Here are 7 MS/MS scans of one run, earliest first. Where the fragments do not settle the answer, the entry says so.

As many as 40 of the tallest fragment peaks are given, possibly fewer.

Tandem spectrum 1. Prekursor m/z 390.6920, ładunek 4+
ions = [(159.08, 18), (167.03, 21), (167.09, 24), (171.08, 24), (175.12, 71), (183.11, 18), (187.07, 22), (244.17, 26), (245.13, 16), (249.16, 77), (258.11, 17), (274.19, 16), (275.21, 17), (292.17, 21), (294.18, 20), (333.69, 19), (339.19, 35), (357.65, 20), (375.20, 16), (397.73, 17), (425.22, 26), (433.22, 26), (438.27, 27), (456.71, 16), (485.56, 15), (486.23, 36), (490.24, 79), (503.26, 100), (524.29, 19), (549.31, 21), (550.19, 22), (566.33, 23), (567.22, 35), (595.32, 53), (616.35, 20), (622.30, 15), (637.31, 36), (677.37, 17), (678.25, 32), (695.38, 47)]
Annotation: y2 = 275.21, y5-H2O++ = 339.19, y6++ = 397.73, y3 = 438.27, y4-NH3 = 549.31, y4 = 566.33, y5-H2O = 677.37, y5 = 695.38
ID: [Carbamidomethyl]-AQHEDQVEQYKK
Estimated probability: 20%
Other contenders: AQH[Carbamidomethyl]EDQVEQYKK [15%]; something else [65%]
The peaks do not settle the modification site.

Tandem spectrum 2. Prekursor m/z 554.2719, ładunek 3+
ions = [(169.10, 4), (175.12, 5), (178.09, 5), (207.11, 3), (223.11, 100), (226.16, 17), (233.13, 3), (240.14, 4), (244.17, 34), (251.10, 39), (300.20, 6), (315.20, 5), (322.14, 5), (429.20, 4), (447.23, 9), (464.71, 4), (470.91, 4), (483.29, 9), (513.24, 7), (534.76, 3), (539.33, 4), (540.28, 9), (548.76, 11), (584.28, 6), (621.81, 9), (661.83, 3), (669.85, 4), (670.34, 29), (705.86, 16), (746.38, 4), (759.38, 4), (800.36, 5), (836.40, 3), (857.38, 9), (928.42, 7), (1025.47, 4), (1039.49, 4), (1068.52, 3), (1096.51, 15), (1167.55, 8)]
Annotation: int. AP = 169.10, a2 = 223.11, y2-H2O = 226.16, int. PAA = 240.14, y2 = 244.17, b2 = 251.10, y3 = 315.20, b3 = 322.14, y11+++ = 447.23, y12+++ = 470.91, y5 = 483.29, y9++ = 540.28, y10++ = 621.81, y11-NH3++ = 661.83, y11++ = 670.34, y12++ = 705.86, int. PYHHH[Carbamidomethyl]Q = 857.38
ID: SYAPYHHH[Carbamidomethyl]QPAAPK
Estimated probability: 25%
Other contenders: SYAPYHH[Carbamidomethyl]HQPAAPK [25%]; SYAPYH[Carbamidomethyl]HHQPAAPK [20%]; something else [30%]
The peaks do not settle the modification site.

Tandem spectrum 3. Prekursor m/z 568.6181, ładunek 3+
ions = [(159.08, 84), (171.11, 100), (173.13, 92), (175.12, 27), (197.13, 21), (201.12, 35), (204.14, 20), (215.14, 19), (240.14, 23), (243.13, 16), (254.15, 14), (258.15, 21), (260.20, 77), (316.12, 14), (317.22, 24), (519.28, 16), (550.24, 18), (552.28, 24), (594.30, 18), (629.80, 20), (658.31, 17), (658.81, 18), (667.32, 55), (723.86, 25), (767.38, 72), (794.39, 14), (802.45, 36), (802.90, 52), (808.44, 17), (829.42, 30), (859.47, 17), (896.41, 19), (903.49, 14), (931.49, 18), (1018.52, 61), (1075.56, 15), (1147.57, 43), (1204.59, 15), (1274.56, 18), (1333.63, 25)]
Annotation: int. AS = 159.08, b2 = 171.11, int. SL-CO = 173.13, int. SL = 201.12, b3-H2O = 240.14, b3 = 258.15, y2 = 260.20, int. E[Carbamidomethyl]E = 316.12, y11-H2O++ = 658.31, y11-H2O++ iso1 = 658.81, y11++ = 667.32, y12++ = 723.86, y13++ = 767.38, y7 = 802.45, y14++ = 802.90, y8 = 931.49, y9 = 1018.52, y10 = 1147.57, y11 = 1333.63
ID: VASLE[Carbamidomethyl]ESEGNKQDLK
Estimated probability: 45%
Other contenders: VASLEE[Carbamidomethyl]SEGNKQDLK [30%]; something else [25%]
The peaks do not settle the modification site.

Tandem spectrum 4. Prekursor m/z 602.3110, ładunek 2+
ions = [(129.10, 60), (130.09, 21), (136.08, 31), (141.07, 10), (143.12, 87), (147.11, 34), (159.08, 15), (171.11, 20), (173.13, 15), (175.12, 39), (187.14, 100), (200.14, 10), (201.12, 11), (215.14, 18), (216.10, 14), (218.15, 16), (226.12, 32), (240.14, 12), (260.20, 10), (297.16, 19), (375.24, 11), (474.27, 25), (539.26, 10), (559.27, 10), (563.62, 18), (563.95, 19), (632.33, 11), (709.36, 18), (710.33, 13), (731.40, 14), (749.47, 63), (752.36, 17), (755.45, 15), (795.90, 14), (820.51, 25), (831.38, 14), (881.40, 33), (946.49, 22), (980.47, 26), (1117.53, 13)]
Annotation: y1-H2O = 129.10, y1-NH3 = 130.09, b2-H2O = 141.07, y1 = 147.11, b2 = 159.08, b3-H2O = 240.14, y2 = 260.20, y5 = 632.33, y6 = 731.40, y8 = 946.49
ID: ASVSQVE[Carbamidomethyl]ADLK
Estimated probability: 40%
Other contenders: ASVSQVEAD[Carbamidomethyl]LK [30%]; something else [30%]
The peaks do not settle the modification site.

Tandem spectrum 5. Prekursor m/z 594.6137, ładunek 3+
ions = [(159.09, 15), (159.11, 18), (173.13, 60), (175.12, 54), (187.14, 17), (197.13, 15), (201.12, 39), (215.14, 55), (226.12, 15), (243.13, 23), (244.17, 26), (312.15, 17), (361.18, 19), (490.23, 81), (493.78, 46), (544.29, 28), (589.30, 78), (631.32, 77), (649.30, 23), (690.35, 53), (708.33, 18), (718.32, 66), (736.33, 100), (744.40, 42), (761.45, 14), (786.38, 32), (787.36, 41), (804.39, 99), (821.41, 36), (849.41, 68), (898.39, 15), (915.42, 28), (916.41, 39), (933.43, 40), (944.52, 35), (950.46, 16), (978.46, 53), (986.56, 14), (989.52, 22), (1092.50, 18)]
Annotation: int. SL-CO = 173.13, y1 = 175.12, int. SL = 201.12, int. LE-CO = 215.14, int. LE = 243.13, y2 = 361.18, y3 = 490.23, y4 = 589.30, b5 = 649.30, y5 = 690.35, a6 = 708.33, b6-H2O = 718.32, b6 = 736.33, y6-H2O = 786.38, y6-NH3 = 787.36, y6 = 804.39, a7 = 821.41, b7 = 849.41, y7-H2O = 915.42, y7-NH3 = 916.41, y7 = 933.43, a8 = 950.46, b8 = 978.46, b9 = 1092.50
ID: ERDFTSLENTVEE[Carbamidomethyl]R
Estimated probability: 70%
Other contenders: something else [30%]

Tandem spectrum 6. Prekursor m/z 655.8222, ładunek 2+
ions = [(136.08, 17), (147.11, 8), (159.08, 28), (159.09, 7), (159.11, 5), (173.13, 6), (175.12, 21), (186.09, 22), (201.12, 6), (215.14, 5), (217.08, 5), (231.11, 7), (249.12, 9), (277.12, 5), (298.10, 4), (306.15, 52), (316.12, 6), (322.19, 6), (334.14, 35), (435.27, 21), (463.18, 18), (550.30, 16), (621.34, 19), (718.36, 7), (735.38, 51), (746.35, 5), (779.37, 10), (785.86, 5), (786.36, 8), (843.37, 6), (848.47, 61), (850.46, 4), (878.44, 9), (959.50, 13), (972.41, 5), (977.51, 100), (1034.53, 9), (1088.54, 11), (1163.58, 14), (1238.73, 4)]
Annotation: y1 = 175.12, int. E[Carbamidomethyl]E-H2O = 298.10, a2 = 306.15, int. E[Carbamidomethyl]E = 316.12, y2 = 322.19, b2 = 334.14, y3 = 435.27, b3 = 463.18, y4 = 550.30, y5 = 621.34, y6-NH3 = 718.36, y6 = 735.38, y7 = 848.47, y8-H2O = 959.50, y8 = 977.51, y9 = 1163.58
ID: FE[Carbamidomethyl]ELNADLFR
Estimated probability: 35%
Other contenders: [Carbamidomethyl]-FEELNADLFR [35%]; something else [30%]
The peaks do not settle the modification site.

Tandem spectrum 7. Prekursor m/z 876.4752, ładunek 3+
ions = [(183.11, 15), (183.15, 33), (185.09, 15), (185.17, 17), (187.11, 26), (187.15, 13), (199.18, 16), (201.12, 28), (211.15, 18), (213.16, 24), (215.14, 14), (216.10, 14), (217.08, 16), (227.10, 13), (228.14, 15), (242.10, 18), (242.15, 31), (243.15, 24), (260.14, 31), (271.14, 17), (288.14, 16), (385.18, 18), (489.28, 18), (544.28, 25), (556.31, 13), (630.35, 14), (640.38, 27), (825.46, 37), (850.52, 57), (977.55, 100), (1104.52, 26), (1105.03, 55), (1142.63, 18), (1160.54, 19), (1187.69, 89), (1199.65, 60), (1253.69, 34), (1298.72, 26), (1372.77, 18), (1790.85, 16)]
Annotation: b2 = 187.11, y8++ = 489.28, b5 = 556.31, y8 = 977.55, y10 = 1187.69, y11-NH3 = 1298.72, y12 = 1372.77
ID: SVLQQPSVNTSIGQPLPSTQLYLR via the M+1 peak
Estimated probability: 35%
Other contenders: SVLQQPSVN[Deamidated]TSIGQPLPSTQLYLR [25%]; something else [40%]
Deamidation and a 13C precursor both add about 1 Da.

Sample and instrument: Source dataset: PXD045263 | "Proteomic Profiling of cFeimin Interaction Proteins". The sample originates from Homo sapiens. Sample conditions: strain: HSkMC; material: skeletal muscle cells; genotype: overexpression of Flag-tagged cFeimin; treatment: adenoviral infection; bait Flag-cFeimin; time: 48 h differentiation; extract: anti-Flag (DYKDDDK) agarose pull-down; fraction: gel region 50-75 kDa. The sample was digested using trypsin. Fragmentation was carried out by HCD, with Orbitrap Fusion as the instrument.